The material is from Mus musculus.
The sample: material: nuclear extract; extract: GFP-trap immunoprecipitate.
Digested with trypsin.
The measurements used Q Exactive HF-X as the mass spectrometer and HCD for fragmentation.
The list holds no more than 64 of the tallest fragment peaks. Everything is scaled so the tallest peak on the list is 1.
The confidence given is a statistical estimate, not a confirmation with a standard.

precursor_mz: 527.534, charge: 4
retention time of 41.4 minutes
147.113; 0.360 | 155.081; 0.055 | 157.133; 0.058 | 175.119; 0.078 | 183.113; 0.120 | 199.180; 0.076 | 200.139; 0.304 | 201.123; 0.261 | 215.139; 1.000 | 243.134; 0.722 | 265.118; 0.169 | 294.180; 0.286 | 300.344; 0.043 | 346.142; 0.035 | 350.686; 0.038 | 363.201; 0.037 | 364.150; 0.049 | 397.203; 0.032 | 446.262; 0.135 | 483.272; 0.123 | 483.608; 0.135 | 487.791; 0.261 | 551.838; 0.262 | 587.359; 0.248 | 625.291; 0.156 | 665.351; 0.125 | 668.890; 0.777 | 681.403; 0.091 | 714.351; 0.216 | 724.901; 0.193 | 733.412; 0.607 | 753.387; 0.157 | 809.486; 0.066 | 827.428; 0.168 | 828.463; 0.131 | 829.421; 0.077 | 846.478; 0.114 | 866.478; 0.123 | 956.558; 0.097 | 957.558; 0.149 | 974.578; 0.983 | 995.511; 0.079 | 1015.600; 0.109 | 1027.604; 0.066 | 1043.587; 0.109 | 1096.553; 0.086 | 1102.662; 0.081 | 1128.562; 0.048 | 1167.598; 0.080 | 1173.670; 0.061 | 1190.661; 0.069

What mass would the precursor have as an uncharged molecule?
It comes to 2106.107 Da, via (m/z − 1.00728) × 4.

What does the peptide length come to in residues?
A total of 19 residues.

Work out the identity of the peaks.
* 147.113 = y1
* 397.203 = y3
* 625.291 = y5
* 753.387 = y6
* 866.478 = y7
* 995.511 = y8
* 1096.553 = y9
* 1167.598 = y10
* 665.351 = y18^3
* 827.428 = b8
* 733.412 = b14-17^2
* 201.123 = a2

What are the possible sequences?
#1 LDSQRGAVIATELKNNSYK, very high

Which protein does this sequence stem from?
Eukaryotic translation initiation factor 3 subunit D (Eif3d, O70194), residues 413 to 431.

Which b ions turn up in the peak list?
b8.

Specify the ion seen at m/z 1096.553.
You are looking at y9 at m/z 1096.553, which corresponds to the last 9 residues (TELKNNSYK), charge 1+.

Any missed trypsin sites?
Uncut after R5 and K14; total 2.